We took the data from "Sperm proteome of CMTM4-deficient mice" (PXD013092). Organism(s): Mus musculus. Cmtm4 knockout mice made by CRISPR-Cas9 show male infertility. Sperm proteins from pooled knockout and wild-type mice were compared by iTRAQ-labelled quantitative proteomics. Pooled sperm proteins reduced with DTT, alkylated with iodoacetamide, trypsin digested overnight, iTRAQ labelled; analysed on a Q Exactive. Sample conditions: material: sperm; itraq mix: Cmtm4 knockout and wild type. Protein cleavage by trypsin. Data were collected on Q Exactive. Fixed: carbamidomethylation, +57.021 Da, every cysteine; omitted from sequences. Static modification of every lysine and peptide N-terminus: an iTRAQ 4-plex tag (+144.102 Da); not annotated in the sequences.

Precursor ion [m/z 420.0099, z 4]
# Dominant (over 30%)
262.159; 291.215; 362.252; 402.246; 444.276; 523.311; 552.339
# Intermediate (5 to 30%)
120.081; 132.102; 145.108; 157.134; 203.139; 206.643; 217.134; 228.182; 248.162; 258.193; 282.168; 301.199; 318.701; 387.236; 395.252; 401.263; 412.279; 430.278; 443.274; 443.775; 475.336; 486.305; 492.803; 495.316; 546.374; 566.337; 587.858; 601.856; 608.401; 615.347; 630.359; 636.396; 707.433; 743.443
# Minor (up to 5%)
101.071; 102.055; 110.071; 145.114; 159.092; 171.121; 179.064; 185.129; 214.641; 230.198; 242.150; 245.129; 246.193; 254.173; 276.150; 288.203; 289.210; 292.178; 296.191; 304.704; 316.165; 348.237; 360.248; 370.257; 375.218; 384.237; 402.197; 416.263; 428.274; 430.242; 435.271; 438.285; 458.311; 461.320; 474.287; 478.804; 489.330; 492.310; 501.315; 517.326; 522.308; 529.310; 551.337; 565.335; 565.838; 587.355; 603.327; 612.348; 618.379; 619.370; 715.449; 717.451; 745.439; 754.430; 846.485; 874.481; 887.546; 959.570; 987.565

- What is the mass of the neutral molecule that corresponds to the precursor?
  Neutral mass = 4 × (m/z − 1.00728) = 1676.010 Da.

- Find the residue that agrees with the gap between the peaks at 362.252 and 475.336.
  The step is 113.084; leucine or isoleucine (L/I) has residue mass 113.084 and matches it.

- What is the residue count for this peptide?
  11 residues.

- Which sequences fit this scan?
  IEVEKPFAIAK
Chance of being right: 90%
Could also be: nothing close

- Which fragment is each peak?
  * 102.055 = immonium E
* 120.081 = immonium F
* 145.108 = cleaved tag
* 230.198 = a1
* 258.193 = b1
* 291.215 = y1
* 316.165 = PFA internal
* 362.252 = y2
* 387.236 = b2
* 435.271 = b5-H2O^2
* 444.276 = b5^2
* 458.311 = a3
* 475.336 = y3
* 486.305 = b3
* 492.803 = b6^2
* 501.315 = VEK internal
* 517.326 = KPF internal
* 546.374 = y4
* 566.337 = b7^2
* 587.355 = a4
* 587.858 = y8-NH3^2
* 601.856 = b8^2
* 615.347 = b4
* 630.359 = EVEK internal
* 887.546 = b5

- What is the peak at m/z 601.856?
  m/z 601.856 is labelled b8^2, which refers to the first 8 residues (IEVEKPFA), charge 2+.